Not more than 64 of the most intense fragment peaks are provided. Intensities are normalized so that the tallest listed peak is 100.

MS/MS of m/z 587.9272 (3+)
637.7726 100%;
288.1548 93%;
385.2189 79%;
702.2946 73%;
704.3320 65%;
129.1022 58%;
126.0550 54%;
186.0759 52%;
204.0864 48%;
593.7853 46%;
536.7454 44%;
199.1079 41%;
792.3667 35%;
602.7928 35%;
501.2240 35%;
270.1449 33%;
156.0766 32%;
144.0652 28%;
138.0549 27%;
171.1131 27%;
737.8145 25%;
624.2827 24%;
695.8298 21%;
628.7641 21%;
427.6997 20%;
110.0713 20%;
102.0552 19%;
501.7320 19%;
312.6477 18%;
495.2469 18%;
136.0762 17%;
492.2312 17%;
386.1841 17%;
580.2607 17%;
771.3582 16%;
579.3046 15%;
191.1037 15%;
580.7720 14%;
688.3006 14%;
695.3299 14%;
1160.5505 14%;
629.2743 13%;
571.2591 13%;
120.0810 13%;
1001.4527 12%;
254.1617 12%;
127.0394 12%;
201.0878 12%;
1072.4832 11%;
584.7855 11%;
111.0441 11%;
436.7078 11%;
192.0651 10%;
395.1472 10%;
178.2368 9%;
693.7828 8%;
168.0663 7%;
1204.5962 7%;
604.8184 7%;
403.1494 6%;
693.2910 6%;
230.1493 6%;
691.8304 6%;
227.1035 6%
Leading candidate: RNSHEFTEASDEAPTA (99%)
Mods: none; Elemental formula: C72H108N22O30; Calculated mass: 1760.7602 Da; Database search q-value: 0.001; Protein match: Allergen Cr-PI (LOC103514781, A0A1S4EI64); Protein positions: 837-852; Measured neutral mass: 1760.760 Da
Assignments: b11++ (637.7726), y3+ (288.1548), b12++ (702.2946), b9++ (536.7454), internal PT (199.1079), b8++ (501.2240), y3-H2O+ (270.1449), internal PT-CO (171.1131), b13++ (737.8145), b5+ (624.2827), b11-H2O++ (628.7641), b7-H2O++ (427.6997), H immonium (110.0713), E immonium (102.0552), b5++ (312.6477), b4+ (495.2469), b6++ (386.1841), b10++ (580.2607), b6+ (771.3582), y2+ (191.1037), b10-H2O++ (571.2591), F immonium (120.0810), b8+ (1001.4527), internal EA (201.0878), b9+ (1072.4832), b7++ (436.7078), b12-NH3++ (693.7828), internal EASD (403.1494), b12-H2O++ (693.2910)

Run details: Sample source (organism): Diaphorina citri. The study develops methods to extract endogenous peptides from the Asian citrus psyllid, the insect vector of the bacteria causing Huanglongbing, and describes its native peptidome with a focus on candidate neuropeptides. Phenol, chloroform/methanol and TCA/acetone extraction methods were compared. The peptides went into the measurement without being digested by a protease. MS used: Orbitrap Fusion Lumos.